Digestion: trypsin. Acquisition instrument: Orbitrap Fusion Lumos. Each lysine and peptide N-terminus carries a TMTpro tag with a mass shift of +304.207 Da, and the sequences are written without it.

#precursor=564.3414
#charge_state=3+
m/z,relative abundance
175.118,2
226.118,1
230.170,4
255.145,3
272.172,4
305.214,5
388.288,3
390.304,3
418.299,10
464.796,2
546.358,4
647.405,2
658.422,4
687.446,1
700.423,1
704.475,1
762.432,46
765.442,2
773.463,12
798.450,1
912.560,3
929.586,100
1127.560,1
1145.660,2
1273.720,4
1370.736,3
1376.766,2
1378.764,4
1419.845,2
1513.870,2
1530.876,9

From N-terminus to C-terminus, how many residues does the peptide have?
It contains 9 residues.

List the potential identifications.
IQTDPQKPR
Match probability: 99%

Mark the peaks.
y5 929.586
b4 762.432
b1 418.299
intact tag 305.214
y8 1273.720
y2 272.172
b2 546.358
PQK internal 658.422
y5-NH3 912.560
a1 390.304
y2-NH3 255.145
y1 175.118
y7 1145.660
b3 647.405
b7 1419.845
PQ internal 226.118
y3-NH3 687.446
y3 704.475

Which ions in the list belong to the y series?
y1, y2, y3, y5, y7 and y8.

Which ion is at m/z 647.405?
The peak at m/z 647.405 is the ion b3, which here means the first 3 residues (IQT), charge 1+.